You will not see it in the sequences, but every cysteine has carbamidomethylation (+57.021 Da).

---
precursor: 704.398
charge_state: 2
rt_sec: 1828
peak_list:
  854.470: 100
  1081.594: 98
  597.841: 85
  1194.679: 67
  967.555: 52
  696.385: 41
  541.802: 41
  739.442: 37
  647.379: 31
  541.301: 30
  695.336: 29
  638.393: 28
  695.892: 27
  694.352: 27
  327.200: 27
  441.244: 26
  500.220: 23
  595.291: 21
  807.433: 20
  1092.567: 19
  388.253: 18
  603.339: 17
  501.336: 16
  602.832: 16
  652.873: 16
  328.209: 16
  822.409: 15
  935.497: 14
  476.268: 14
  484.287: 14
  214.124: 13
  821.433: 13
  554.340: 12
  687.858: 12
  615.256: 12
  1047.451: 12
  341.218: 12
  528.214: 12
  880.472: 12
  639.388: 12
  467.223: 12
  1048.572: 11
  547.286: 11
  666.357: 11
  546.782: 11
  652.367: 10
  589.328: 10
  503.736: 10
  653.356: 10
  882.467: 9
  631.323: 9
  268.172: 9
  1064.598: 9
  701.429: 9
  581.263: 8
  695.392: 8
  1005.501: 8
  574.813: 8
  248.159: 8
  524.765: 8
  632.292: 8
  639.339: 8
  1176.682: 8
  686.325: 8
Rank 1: NVINLDTHIQIK (99%)
Mods: none | Monoisotopic mass: 1406.7882 Da | Share of listed intensity explained: 54% | Bonds covered: 10 of 11 | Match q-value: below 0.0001 | Measured neutral mass: 1406.781 Da
Matched peaks:
327.200,b3
341.218,int. INL
388.253,y3
441.244,b4
467.223,int. LDTH
484.287,y8(2+)
501.336,y4
541.301,y9(2+)
574.813,b10(2+)
589.328,y10-17(2+)
597.841,y10(2+)
638.393,y5
647.379,y11(2+)
695.392,parent-18(2+)
695.892,parent-17(2+)
739.442,y6
854.470,y7
967.555,y8
1081.594,y9
1176.682,y10-18
1194.679,y10
Another precursor seems to contribute: FAGDHSFGIDLTK (2+, m/z 704.35): y2 248.159, y4 476.268, b5 528.214, y8 880.472, b10 1047.451

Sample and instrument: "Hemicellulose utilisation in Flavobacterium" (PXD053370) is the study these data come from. Sample species: Flavobacterium sp. F52. Recorded for this sample: strain: DSM2064 (UW101); material: whole cells; medium: minimal A medium with glucose. Proteolytic enzyme: trypsin. Spectrometer: Orbitrap Fusion.